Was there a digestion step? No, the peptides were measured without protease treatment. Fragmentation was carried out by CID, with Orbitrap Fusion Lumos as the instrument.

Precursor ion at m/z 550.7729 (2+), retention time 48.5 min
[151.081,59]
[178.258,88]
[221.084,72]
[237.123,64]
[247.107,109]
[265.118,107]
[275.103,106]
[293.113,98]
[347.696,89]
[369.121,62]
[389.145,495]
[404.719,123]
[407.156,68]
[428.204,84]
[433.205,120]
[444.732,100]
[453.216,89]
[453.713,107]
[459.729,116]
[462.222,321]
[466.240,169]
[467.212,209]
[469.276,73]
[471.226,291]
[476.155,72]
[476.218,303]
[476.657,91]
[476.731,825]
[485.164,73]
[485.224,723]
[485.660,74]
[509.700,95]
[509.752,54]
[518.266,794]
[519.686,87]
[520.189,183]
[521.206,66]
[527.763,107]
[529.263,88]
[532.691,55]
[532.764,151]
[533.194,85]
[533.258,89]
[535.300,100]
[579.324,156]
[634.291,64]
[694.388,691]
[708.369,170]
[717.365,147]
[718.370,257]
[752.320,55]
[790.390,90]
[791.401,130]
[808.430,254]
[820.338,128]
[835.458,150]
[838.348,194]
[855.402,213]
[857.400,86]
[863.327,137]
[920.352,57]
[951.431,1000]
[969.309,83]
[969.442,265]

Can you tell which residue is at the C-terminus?
Leucine or isoleucine, written L/I.

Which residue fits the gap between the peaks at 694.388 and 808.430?
The two peaks differ by 114.042; this matches asparagine (N), residue mass 114.043.

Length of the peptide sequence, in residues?
It has 9 residues.

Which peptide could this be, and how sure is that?
EYNPQHSLL
Conf.: 99%
Close rivals: none close

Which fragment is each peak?
265.118 (a2); 275.103 (b2-18); 293.113 (b2); 347.696 (y6^2); 389.145 (b3-18); 404.719 (y7^2); 407.156 (b3); 469.276 (y4); 476.218 (b8-18^2); 485.224 (b8^2); 579.324 (y5-18); 694.388 (y6); 791.401 (y7-17); 808.430 (y7); 838.348 (b7-18); 951.431 (b8-18); 969.442 (b8)
Probably co-isolated: FPM[Oxidation]EIRQY, 2+, precursor 550.27. Ions: 466.240 (y3); 521.206 (b4); 634.291 (b5); 708.369 (y5); 790.390 (b6); 855.402 (y6)